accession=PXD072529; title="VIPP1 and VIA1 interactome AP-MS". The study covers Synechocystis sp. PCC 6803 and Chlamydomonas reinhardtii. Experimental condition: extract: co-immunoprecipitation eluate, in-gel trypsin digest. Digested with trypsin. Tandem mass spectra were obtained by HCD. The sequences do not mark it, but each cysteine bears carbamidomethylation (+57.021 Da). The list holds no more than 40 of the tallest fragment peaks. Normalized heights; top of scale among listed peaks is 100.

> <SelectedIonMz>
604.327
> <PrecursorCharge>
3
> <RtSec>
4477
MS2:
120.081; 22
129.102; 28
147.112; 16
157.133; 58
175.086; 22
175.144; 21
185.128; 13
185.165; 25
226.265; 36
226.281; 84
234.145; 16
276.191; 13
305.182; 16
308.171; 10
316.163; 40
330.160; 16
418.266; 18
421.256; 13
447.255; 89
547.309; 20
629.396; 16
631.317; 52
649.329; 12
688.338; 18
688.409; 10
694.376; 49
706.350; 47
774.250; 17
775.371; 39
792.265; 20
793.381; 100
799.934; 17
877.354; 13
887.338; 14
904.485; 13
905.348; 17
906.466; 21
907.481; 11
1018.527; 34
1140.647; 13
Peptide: IVAHPGLSENVFEIASK (prob. 0.99)
Modifications: none; Molecular formula: C82H131N21O25; Theoretical neutral mass: 1809.9625 Da; Backbone bonds with an ion: 10 of 16; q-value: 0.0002; Protein match: Uncharacterized protein (CHLRE_04g213250v5, A0A2K3DTW7); Organism: Chlamydomonas reinhardtii; Precursor neutral mass: 1809.959 Da; Residues whose order the peaks leave open: I1-H4, P5-L7, S8-E9
Ions assigned: 147.11 [y1], 234.15 [y2], 305.18 [y3], 418.27 [y4], 547.31 [y5], 694.38 [y6], 907.48 [y8], 421.26 [b4], 688.41 [b7], 904.49 [b9], 1018.53 [b10], 129.10 [y1-H2O], 185.17 [a2], 308.17 [internal-VAH], 120.08 [immonium F]